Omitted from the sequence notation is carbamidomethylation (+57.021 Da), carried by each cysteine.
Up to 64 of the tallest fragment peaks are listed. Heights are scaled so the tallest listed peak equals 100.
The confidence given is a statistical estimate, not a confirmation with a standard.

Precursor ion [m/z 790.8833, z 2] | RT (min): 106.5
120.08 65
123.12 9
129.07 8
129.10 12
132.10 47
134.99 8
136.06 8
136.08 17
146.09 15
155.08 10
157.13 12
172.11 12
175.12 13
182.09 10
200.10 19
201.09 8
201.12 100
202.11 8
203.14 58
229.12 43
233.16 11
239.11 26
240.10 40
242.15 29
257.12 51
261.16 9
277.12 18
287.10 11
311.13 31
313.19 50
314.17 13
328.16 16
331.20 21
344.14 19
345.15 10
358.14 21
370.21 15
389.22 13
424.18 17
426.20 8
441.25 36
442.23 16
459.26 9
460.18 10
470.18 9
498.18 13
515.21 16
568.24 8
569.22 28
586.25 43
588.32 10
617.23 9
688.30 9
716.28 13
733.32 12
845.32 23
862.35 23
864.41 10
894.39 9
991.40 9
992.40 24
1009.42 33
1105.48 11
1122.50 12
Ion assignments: [(120.08, "immonium F"), (132.10, "y1"), (172.11, "internal-QA-CO"), (200.10, "internal-QA"), (201.12, "a2"), (203.14, "y2"), (229.12, "b2"), (233.16, "internal-FI-CO"), (242.15, "internal-IQ"), (257.12, "internal-QQ"), (261.16, "internal-FI"), (277.12, "internal-FE"), (287.10, "internal-DGN"), (313.19, "y3-H2O"), (314.17, "y3-NH3"), (328.16, "internal-QQA"), (331.20, "y3"), (344.14, "b3"), (358.14, "internal-DGNA"), (370.21, "internal-IQQ"), (389.22, "internal-FIQ"), (441.25, "y4-H2O"), (442.23, "y4-NH3"), (459.26, "y4"), (498.18, "b5-NH3"), (515.21, "b5"), (568.24, "b6-H2O"), (569.22, "b6-NH3"), (586.25, "b6"), (716.28, "b7-NH3"), (733.32, "b7"), (845.32, "b8-NH3"), (862.35, "b8"), (991.40, "b9-H2O"), (992.40, "b9-NH3"), (1009.42, "b9"), (1105.48, "b10-NH3"), (1122.50, "b10")]
First choice: DLDGNAFEFIQQAL
Match confidence: 99%
Modifications: none
Molecular formula: C71H105N17O24
Calculated monoisotopic mass: 1579.7518 Da
Share of listed intensity explained: 74%
Backbone bonds with an ion: 11 of 13
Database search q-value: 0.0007
Measured neutral mass: 1579.752 Da
Stretches of unproven order: D1-L2, G4-N5

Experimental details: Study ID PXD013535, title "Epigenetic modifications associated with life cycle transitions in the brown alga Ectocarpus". Organism of origin: Ectocarpus siliculosus. Recorded for this sample: strain: Ec32; material: histones from isolated nuclei; extract: acid-extracted histones, SDS-PAGE gel band, protease digest. Protein cleavage by trypsin. Precursors were fragmented using HCD; instrument: Q Exactive HF-X.